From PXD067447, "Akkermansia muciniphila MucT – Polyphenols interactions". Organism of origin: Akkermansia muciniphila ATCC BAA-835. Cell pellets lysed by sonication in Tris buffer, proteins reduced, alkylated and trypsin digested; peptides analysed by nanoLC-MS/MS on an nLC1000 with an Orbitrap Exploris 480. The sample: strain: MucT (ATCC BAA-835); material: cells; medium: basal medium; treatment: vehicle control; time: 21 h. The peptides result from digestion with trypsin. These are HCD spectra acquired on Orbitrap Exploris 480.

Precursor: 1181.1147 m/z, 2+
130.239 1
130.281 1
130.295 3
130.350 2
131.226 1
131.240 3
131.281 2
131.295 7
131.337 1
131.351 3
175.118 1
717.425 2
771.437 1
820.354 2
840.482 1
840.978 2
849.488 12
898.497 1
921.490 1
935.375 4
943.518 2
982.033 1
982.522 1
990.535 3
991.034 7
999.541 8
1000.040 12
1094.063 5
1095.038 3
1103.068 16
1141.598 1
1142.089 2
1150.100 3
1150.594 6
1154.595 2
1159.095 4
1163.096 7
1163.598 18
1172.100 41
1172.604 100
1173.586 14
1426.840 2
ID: FTDQGDRDITIRPELTASLGR
Match probability: 0.90
Precursor mass error: +2.7 ppm
Share of listed intensity explained: 66%
Protein: Histidine--tRNA ligase (Amuc_1397, B2UKU8)
Location: 68-88
Taxon: Akkermansia muciniphila
Neutral mass: 2360.215 Da
Stretches of unproven order: F1-D3, Q4-D6, I9-R12, P13-E14, L15-G20
Explained peaks:
175.118  y1
717.425  y7
771.437  y14++
820.354  b7
840.482  y15-H2O++
840.978  y15-NH3++
849.488  y15++
898.497  y16-NH3++
935.375  b8
943.518  y9
990.535  y18-H2O++
991.034  y18-NH3++
999.541  y18++
1000.040  y18++ M+1
1094.063  b20++
1172.100  prec-H2O++
1172.604  prec-NH3++
1426.840  y13